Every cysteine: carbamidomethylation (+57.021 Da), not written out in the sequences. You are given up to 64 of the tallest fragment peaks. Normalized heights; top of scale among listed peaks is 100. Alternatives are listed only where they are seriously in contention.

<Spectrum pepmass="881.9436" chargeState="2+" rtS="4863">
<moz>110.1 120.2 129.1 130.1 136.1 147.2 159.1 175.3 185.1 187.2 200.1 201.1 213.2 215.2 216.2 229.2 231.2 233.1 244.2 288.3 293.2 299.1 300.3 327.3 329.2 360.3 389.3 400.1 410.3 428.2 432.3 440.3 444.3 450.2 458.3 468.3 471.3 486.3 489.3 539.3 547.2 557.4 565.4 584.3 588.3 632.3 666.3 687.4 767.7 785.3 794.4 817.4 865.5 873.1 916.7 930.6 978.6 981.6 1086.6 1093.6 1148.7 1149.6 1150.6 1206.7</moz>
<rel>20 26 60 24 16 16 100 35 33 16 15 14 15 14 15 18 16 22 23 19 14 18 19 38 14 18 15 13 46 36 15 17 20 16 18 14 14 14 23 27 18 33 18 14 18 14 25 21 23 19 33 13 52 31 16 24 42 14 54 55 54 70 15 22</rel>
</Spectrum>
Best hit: MGFNNLGVDNLVENVK
Certainty: fairly confident, 90%
Molecular formula: C76H123N21O25S
Error: +0.4 ppm
Bonds covered: 7 of 15
Neutral mass: 1761.873 Da
Stretches of unproven order: M1-N4, N5-L6, G7-V8, D9-L11, N14-V15
Labelled peaks:
ion	m/z
immonium F	120.2
y1-H2O	129.1
y1	147.2
y2-NH3	229.2
y3	360.3
b4-H2O	432.3
b4	450.2
y4-H2O	471.3
y4	489.3
b5-NH3	547.2
y5	588.3
p-H2O++	873.1
y8	930.6
y10	1086.6

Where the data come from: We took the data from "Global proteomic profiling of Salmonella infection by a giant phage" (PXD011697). Species: Salmonella phage SPN3US. Proteolytic enzyme: trypsin. The mass spectrometer used for acquisition was Orbitrap Fusion Lumos. Fragment tolerance: 0.5 m/z.